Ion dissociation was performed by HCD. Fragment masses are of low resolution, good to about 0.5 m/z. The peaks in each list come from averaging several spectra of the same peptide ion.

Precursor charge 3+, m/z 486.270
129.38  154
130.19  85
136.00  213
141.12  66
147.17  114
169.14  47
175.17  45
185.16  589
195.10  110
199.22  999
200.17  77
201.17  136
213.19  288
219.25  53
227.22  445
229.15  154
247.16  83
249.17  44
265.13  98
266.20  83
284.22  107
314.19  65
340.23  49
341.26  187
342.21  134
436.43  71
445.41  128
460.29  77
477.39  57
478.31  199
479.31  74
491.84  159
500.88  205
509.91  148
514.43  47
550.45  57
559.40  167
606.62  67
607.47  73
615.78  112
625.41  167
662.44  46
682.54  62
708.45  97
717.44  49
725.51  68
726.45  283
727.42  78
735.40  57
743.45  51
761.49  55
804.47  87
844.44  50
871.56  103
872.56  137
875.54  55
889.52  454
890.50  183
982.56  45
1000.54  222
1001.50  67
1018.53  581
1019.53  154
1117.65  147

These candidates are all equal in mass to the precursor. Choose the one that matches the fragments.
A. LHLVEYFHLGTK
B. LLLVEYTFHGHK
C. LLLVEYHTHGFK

Answer: B, LLLVEYTFHGHK. The b and y ion matches total 1 for A, 15 for B and 11 for C.

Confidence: 99%
Peak identities: immonium Y = 136.00, y1 = 147.17, a2 = 199.22, b2 = 227.22, y2 = 284.22, y3 = 341.26, y7-H2O++ = 436.43, y7++ = 445.41, y4-H2O = 460.29, y4 = 478.31, y4 isotope = 479.31, y8-H2O++ = 500.88, y8++ = 509.91, y10++ = 615.78, y5 = 625.41, y6-H2O = 708.45, y6 = 726.45, y6 isotope = 727.42, y7 = 889.52, y7 isotope = 890.50, y8-H2O = 1000.54, y8 = 1018.53, y8 isotope = 1019.53, y9 = 1117.65